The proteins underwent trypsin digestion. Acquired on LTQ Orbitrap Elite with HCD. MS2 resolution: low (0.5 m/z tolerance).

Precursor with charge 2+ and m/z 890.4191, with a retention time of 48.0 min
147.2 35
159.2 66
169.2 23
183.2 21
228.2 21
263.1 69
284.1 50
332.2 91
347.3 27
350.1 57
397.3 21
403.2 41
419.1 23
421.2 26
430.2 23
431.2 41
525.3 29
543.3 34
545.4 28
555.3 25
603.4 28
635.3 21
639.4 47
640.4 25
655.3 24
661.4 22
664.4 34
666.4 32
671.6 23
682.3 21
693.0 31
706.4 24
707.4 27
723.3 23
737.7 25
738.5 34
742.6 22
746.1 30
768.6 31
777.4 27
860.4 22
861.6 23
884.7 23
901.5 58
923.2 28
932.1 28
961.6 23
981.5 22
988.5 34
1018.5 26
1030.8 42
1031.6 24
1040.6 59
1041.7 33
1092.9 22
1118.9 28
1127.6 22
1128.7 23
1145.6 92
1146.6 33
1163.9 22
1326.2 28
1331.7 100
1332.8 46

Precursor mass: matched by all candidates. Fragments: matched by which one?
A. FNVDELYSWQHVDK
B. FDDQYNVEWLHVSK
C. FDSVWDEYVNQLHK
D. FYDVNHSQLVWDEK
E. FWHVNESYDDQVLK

The answer is C, FDSVWDEYVNQLHK. Matched b and y ions stand at 1 for A, 2 for B, 14 for C, 3 for D and 2 for E.

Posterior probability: 99%
Labelled peaks: {"y1": 147.2, "imm. W": 159.2, "b2": 263.1, "y2": 284.1, "b3-H2O": 332.2, "b3": 350.1, "y3": 397.3, "a4": 421.2, "b4-H2O": 431.2, "y4": 525.3, "b5": 635.3, "y5": 639.4, "y5 iso1": 640.4, "y10^2": 666.4, "y6": 738.5, "y7": 901.5, "y8": 1030.8, "y8 iso1": 1031.6, "y9-H2O": 1127.6, "y9": 1145.6, "y9 iso1": 1146.6, "y10": 1331.7, "y10 iso1": 1332.8}